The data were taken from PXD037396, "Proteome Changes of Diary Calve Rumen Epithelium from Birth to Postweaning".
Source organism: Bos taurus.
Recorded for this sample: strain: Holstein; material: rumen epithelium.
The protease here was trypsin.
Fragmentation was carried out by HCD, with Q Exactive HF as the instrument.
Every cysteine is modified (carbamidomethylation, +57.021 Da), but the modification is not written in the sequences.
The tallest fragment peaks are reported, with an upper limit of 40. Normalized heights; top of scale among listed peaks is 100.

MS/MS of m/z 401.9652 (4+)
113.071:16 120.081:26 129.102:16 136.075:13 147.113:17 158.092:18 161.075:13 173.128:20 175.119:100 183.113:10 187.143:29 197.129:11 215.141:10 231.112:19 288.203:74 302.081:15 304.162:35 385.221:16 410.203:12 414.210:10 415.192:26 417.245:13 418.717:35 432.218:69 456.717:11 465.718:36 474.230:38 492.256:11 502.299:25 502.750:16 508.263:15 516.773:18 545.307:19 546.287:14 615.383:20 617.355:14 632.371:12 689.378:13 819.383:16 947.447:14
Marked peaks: 120.081 (immonium F), 158.092 (y1-17), 175.119 (y1), 304.162 (y2), 410.203 (b6^2), 414.210 (y3-18), 415.192 (y3-17), 432.218 (y3), 465.718 (b7-17^2), 474.230 (b7^2), 545.307 (y4), 947.447 (b7)
Best hit: KFREEEQLLQER
Chance of being right: 99%
Molecular formula: C69H113N21O23; Theoretical neutral mass: 1603.8318 Da; Matched intensity: 44%; Cleavages seen: 6 of 11; Protein match: Trichohyalin (TCHH, A0A3Q1LZM5); Protein's organism: Bos taurus; Precursor neutral mass: 1603.832 Da